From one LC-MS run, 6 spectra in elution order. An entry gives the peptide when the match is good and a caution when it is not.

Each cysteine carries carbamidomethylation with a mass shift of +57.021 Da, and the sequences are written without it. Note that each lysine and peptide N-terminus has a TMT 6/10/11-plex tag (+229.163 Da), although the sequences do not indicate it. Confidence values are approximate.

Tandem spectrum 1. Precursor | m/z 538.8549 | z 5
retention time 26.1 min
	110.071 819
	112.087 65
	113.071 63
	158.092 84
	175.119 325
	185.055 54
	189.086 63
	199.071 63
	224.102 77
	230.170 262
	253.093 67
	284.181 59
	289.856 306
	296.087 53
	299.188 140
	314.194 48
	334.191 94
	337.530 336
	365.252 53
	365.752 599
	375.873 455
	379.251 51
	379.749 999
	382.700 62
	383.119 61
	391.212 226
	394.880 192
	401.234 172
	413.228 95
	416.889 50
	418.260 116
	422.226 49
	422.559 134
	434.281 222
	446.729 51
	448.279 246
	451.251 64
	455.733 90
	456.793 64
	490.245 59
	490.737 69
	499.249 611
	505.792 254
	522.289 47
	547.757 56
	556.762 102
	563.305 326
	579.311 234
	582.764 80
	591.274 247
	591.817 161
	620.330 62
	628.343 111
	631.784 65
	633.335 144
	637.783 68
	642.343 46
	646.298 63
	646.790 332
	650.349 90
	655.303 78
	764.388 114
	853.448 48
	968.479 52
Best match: GNKHDDGTQS[Phospho]DSENAGAHRR
ID confidence: 0.65
Alternative assignments: GNKHDDGTQSDS[Phospho]ENAGAHRR (0.30)
The doubt is over which residue is modified.
Protein: Centrosomal protein of 170 kDa (CEP170, Q5SW79); Species: Homo sapiens
What each peak is (top candidate):
	110.071 819 <imm H>
	112.087 65 <imm R-NH3>
	113.071 63 <?>
	158.092 84 <y1-NH3>
	175.119 325 <y1>
	185.055 54 <?>
	189.086 63 <?>
	199.071 63 <?>
	224.102 77 <?>
	230.170 262 <cleaved tag>
	253.093 67 <int HD>
	284.181 59 <?>
	289.856 306 <?>
	296.087 53 <?>
	299.188 140 <b4+++>
	314.194 48 <y2-NH3>
	334.191 94 <y6++>
	337.530 336 <b5+++>
	365.252 53 <?>
	365.752 599 <?>
	375.873 455 <b6+++>
	379.251 51 <?>
	379.749 999 <b3++>
	382.700 62 <y7-NH3++>
	383.119 61 <?>
	391.212 226 <y7++>
	394.880 192 <b7+++>
	401.234 172 <b2>
	413.228 95 <?>
	416.889 50 <?>
	418.260 116 <?>
	422.226 49 <int GAHR>
	422.559 134 <?>
	434.281 222 <?>
	446.729 51 <y8-H2O++>
	448.279 246 <b4++>
	451.251 64 <y3-NH3>
	455.733 90 <y8++>
	456.793 64 <?>
	490.245 59 <y9-H2O++>
	490.737 69 <y9-NH3++>
	499.249 611 <y9++>
	505.792 254 <b5++>
	522.289 47 <y4-NH3>
	547.757 56 <y10-H2O++>
	556.762 102 <y10++>
	563.305 326 <b6++>
	579.311 234 <y5-NH3>
	582.764 80 <?>
	591.274 247 <y11-H3PO4++>
	591.817 161 <b7++>
	620.330 62 <?>
	628.343 111 <?>
	631.784 65 <?>
	633.335 144 <b8-H2O++>
	637.783 68 <?>
	642.343 46 <b8++>
	646.298 63 <?>
	646.790 332 <?>
	650.349 90 <y6-NH3>
	655.303 78 <y12-H3PO4++>
	764.388 114 <y7-NH3>
	853.448 48 <?>
	968.479 52 <?>

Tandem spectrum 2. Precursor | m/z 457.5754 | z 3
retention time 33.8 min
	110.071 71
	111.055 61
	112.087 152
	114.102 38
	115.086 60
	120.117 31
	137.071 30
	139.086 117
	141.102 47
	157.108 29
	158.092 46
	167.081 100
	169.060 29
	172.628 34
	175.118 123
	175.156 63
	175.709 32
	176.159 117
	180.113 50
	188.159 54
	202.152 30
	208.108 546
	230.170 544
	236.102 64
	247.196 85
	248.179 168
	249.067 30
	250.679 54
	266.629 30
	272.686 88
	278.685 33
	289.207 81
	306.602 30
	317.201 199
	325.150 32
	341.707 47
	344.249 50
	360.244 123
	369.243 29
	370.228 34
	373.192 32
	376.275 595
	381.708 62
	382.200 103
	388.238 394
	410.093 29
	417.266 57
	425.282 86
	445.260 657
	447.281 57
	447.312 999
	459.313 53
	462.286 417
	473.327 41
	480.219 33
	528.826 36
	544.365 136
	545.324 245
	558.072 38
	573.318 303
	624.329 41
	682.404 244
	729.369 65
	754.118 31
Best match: SAGQSS[Phospho]PAK
ID confidence: 0.65
Alternative assignments: SAGQS[Phospho]SPAK (0.35)
The doubt is over which residue is modified.
Protein: Peroxisome proliferator-activated receptor gamma coactivator-related protein 1 (PPRC1, Q5VV67); Species: Homo sapiens
What each peak is (top candidate):
	110.071 71 <?>
	111.055 61 <?>
	112.087 152 <?>
	114.102 38 <?>
	115.086 60 <?>
	120.117 31 <?>
	137.071 30 <?>
	139.086 117 <?>
	141.102 47 <?>
	157.108 29 <?>
	158.092 46 <?>
	167.081 100 <?>
	169.060 29 <?>
	172.628 34 <?>
	175.118 123 <?>
	175.156 63 <?>
	175.709 32 <?>
	176.159 117 <?>
	180.113 50 <?>
	188.159 54 <?>
	202.152 30 <?>
	208.108 546 <?>
	230.170 544 <cleaved tag>
	236.102 64 <?>
	247.196 85 <?>
	248.179 168 <?>
	249.067 30 <?>
	250.679 54 <?>
	266.629 30 <?>
	272.686 88 <y3++>
	278.685 33 <?>
	289.207 81 <a1>
	306.602 30 <?>
	317.201 199 <b1>
	325.150 32 <?>
	341.707 47 <?>
	344.249 50 <?>
	360.244 123 <a2>
	369.243 29 <?>
	370.228 34 <b2-H2O>
	373.192 32 <?>
	376.275 595 <y1>
	381.708 62 <?>
	382.200 103 <?>
	388.238 394 <b2>
	410.093 29 <?>
	417.266 57 <a3>
	425.282 86 <?>
	445.260 657 <b3>
	447.281 57 <?>
	447.312 999 <y2>
	459.313 53 <?>
	462.286 417 <?>
	473.327 41 <?>
	480.219 33 <?>
	528.826 36 <?>
	544.365 136 <y3>
	545.324 245 <a4>
	558.072 38 <?>
	573.318 303 <b4>
	624.329 41 <?>
	682.404 244 <?>
	729.369 65 <b6-H3PO4>
	754.118 31 <?>

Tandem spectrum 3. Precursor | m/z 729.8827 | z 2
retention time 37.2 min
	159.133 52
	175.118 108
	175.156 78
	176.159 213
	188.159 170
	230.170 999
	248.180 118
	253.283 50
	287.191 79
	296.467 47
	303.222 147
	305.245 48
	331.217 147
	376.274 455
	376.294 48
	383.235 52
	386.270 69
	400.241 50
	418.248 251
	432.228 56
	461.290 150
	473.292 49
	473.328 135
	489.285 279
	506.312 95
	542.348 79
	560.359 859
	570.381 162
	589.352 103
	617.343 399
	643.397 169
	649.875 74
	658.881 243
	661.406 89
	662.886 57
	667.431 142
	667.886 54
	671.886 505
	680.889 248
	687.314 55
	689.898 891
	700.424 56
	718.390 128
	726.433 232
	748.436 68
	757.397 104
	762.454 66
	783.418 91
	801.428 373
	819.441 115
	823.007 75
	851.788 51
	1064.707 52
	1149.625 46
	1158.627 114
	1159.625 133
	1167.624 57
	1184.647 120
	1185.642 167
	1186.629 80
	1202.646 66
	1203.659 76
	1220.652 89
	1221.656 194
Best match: TSAQTT[Phospho]PSK
ID confidence: 0.95
Protein: Centrosomal protein 43 (CEP43, O95684); Species: Homo sapiens
What each peak is:
	159.133 52 <?>
	175.118 108 <?>
	175.156 78 <?>
	176.159 213 <?>
	188.159 170 <?>
	230.170 999 <cleaved tag>
	248.180 118 <?>
	253.283 50 <?>
	287.191 79 <?>
	296.467 47 <?>
	303.222 147 <a1>
	305.245 48 <?>
	331.217 147 <b1>
	376.274 455 <y1>
	376.294 48 <?>
	383.235 52 <?>
	386.270 69 <?>
	400.241 50 <b2-H2O>
	418.248 251 <b2>
	432.228 56 <?>
	461.290 150 <a3>
	473.292 49 <?>
	473.328 135 <?>
	489.285 279 <b3>
	506.312 95 <?>
	542.348 79 <y3-H2O>
	560.359 859 <y3>
	570.381 162 <?>
	589.352 103 <a4>
	617.343 399 <b4>
	643.397 169 <y4-H3PO4>
	649.875 74 <?>
	658.881 243 <?>
	661.406 89 <?>
	662.886 57 <?>
	667.431 142 <?>
	667.886 54 <?>
	671.886 505 <?>
	680.889 248 <precursor-H3PO4++>
	687.314 55 <?>
	689.898 891 <?>
	700.424 56 <?>
	718.390 128 <b5>
	726.433 232 <?>
	748.436 68 <?>
	757.397 104 <?>
	762.454 66 <?>
	783.418 91 <?>
	801.428 373 <b6-H3PO4>
	819.441 115 <?>
	823.007 75 <?>
	851.788 51 <?>
	1064.707 52 <?>
	1149.625 46 <?>
	1158.627 114 <?>
	1159.625 133 <?>
	1167.624 57 <?>
	1184.647 120 <?>
	1185.642 167 <?>
	1186.629 80 <?>
	1202.646 66 <?>
	1203.659 76 <?>
	1220.652 89 <?>
	1221.656 194 <?>

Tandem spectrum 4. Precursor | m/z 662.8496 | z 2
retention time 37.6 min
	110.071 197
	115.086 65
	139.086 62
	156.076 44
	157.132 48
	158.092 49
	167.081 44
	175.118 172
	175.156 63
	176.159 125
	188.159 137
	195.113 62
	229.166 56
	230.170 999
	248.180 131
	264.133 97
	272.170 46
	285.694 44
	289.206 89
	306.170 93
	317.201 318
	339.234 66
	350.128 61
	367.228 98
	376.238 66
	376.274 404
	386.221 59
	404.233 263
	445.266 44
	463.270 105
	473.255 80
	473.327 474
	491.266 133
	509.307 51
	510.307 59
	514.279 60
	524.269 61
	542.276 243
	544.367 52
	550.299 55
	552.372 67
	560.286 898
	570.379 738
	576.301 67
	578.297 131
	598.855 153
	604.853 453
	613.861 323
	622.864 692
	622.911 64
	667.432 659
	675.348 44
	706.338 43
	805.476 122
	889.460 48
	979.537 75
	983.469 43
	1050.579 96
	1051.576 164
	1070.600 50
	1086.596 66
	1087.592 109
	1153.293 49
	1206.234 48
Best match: SSSS[Phospho]PPPK
ID confidence: 0.98
Protein: Serine/arginine repetitive matrix protein 2 (SRRM2, Q9UQ35); Species: Homo sapiens
What each peak is:
	110.071 197 <?>
	115.086 65 <?>
	139.086 62 <?>
	156.076 44 <?>
	157.132 48 <?>
	158.092 49 <?>
	167.081 44 <?>
	175.118 172 <?>
	175.156 63 <?>
	176.159 125 <?>
	188.159 137 <?>
	195.113 62 <int PP>
	229.166 56 <?>
	230.170 999 <cleaved tag>
	248.180 131 <?>
	264.133 97 <?>
	272.170 46 <?>
	285.694 44 <?>
	289.206 89 <a1>
	306.170 93 <?>
	317.201 318 <b1>
	339.234 66 <?>
	350.128 61 <?>
	367.228 98 <?>
	376.238 66 <a2>
	376.274 404 <y1>
	386.221 59 <b2-H2O>
	404.233 263 <b2>
	445.266 44 <?>
	463.270 105 <a3>
	473.255 80 <b3-H2O>
	473.327 474 <y2>
	491.266 133 <b3>
	509.307 51 <?>
	510.307 59 <?>
	514.279 60 <?>
	524.269 61 <?>
	542.276 243 <?>
	544.367 52 <?>
	550.299 55 <?>
	552.372 67 <y3-H2O>
	560.286 898 <b4-H3PO4>
	570.379 738 <y3>
	576.301 67 <?>
	578.297 131 <?>
	598.855 153 <?>
	604.853 453 <?>
	613.861 323 <precursor-H3PO4++>
	622.864 692 <?>
	622.911 64 <?>
	667.432 659 <y4>
	675.348 44 <?>
	706.338 43 <?>
	805.476 122 <?>
	889.460 48 <?>
	979.537 75 <?>
	983.469 43 <?>
	1050.579 96 <?>
	1051.576 164 <?>
	1070.600 50 <?>
	1086.596 66 <?>
	1087.592 109 <?>
	1153.293 49 <?>
	1206.234 48 <?>

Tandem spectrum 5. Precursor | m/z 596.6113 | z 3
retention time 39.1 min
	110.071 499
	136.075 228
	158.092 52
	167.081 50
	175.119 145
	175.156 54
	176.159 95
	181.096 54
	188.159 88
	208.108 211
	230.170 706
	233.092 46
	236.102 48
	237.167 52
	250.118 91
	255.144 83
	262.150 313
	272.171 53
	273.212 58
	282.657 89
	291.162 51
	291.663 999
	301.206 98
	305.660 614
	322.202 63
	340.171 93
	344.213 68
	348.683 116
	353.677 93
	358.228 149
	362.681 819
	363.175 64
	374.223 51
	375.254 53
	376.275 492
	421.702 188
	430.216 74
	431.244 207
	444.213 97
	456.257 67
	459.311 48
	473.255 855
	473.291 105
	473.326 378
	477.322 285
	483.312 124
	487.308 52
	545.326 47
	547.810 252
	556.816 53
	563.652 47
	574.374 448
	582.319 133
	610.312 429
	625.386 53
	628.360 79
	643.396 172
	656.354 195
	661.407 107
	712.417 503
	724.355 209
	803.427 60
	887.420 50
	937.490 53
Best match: QDHNYCS[Phospho]PTK
ID confidence: 0.99
Protein: SUMO-specific isopeptidase USPL1 (USPL1, Q5W0Q7); Species: Homo sapiens
What each peak is:
	110.071 499 <imm H>
	136.075 228 <imm Y>
	158.092 52 <?>
	167.081 50 <?>
	175.119 145 <?>
	175.156 54 <?>
	176.159 95 <?>
	181.096 54 <?>
	188.159 88 <?>
	208.108 211 <?>
	230.170 706 <cleaved tag>
	233.092 46 <?>
	236.102 48 <?>
	237.167 52 <?>
	250.118 91 <?>
	255.144 83 <?>
	262.150 313 <?>
	272.171 53 <?>
	273.212 58 <?>
	282.657 89 <?>
	291.162 51 <?>
	291.663 999 <?>
	301.206 98 <?>
	305.660 614 <b3++>
	322.202 63 <y4-H3PO4++>
	340.171 93 <?>
	344.213 68 <?>
	348.683 116 <?>
	353.677 93 <b4-H2O++>
	358.228 149 <b1>
	362.681 819 <b4++>
	363.175 64 <?>
	374.223 51 <?>
	375.254 53 <?>
	376.275 492 <y1>
	421.702 188 <?>
	430.216 74 <?>
	431.244 207 <?>
	444.213 97 <b5++>
	456.257 67 <?>
	459.311 48 <y2-H2O>
	473.255 855 <b2>
	473.291 105 <?>
	473.326 378 <?>
	477.322 285 <y2>
	483.312 124 <?>
	487.308 52 <?>
	545.326 47 <?>
	547.810 252 <?>
	556.816 53 <?>
	563.652 47 <?>
	574.374 448 <y3>
	582.319 133 <a3>
	610.312 429 <b3>
	625.386 53 <?>
	628.360 79 <?>
	643.396 172 <y4-H3PO4>
	656.354 195 <?>
	661.407 107 <?>
	712.417 503 <?>
	724.355 209 <b4>
	803.427 60 <y5-H3PO4>
	887.420 50 <b5>
	937.490 53 <?>

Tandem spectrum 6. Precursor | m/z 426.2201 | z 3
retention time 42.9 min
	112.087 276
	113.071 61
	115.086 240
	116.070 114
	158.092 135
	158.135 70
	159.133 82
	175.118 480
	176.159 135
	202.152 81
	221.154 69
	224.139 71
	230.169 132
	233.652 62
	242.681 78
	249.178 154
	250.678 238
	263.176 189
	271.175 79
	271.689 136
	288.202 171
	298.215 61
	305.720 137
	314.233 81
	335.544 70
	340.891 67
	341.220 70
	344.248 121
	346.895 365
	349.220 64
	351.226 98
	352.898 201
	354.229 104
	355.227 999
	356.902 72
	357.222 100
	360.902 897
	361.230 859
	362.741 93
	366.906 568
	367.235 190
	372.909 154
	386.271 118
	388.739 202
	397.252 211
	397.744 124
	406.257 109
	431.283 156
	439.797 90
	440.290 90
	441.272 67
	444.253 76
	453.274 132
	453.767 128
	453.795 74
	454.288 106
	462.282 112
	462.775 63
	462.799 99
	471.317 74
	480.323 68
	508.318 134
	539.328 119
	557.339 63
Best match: RRLS[Phospho]S[Phospho]LR
ID confidence: 0.90
Protein: Small ribosomal subunit protein eS6 (RPS6, P62753); Species: Homo sapiens
What each peak is:
	112.087 276 <imm R-NH3>
	113.071 61 <?>
	115.086 240 <?>
	116.070 114 <?>
	158.092 135 <y1-NH3>
	158.135 70 <?>
	159.133 82 <?>
	175.118 480 <y1>
	176.159 135 <?>
	202.152 81 <?>
	221.154 69 <?>
	224.139 71 <?>
	230.169 132 <cleaved tag>
	233.652 62 <?>
	242.681 78 <?>
	249.178 154 <?>
	250.678 238 <?>
	263.176 189 <b2-NH3++>
	271.175 79 <y2-NH3>
	271.689 136 <b2++>
	288.202 171 <y2>
	298.215 61 <?>
	305.720 137 <?>
	314.233 81 <?>
	335.544 70 <?>
	340.891 67 <?>
	341.220 70 <?>
	344.248 121 <?>
	346.895 365 <?>
	349.220 64 <?>
	351.226 98 <?>
	352.898 201 <?>
	354.229 104 <?>
	355.227 999 <?>
	356.902 72 <?>
	357.222 100 <y3-H3PO4>
	360.902 897 <?>
	361.230 859 <?>
	362.741 93 <b4-H3PO4++>
	366.906 568 <?>
	367.235 190 <?>
	372.909 154 <?>
	386.271 118 <b1>
	388.739 202 <?>
	397.252 211 <?>
	397.744 124 <?>
	406.257 109 <?>
	431.283 156 <?>
	439.797 90 <?>
	440.290 90 <?>
	441.272 67 <?>
	444.253 76 <?>
	453.274 132 <?>
	453.767 128 <?>
	453.795 74 <?>
	454.288 106 <?>
	462.282 112 <?>
	462.775 63 <?>
	462.799 99 <?>
	471.317 74 <?>
	480.323 68 <?>
	508.318 134 <?>
	539.328 119 <?>
	557.339 63 <?>

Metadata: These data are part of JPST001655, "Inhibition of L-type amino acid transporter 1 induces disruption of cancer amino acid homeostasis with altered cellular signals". The biological material was derived from Homo sapiens. Phosphoproteomics of three human biliary tract cancer cell lines treated briefly with the LAT1 inhibitor JPH203 versus untreated controls. Cells were treated for 15 or 30 minutes to find immediate phosphorylation signaling changes. Recorded for this sample: material: biliary tract cancer cells; strain: KKU-055; time: 30 min; extract: Fe(III)-IMAC phosphopeptide enrichment. Enzyme used for proteolysis: trypsin. Which instrument? Q Exactive.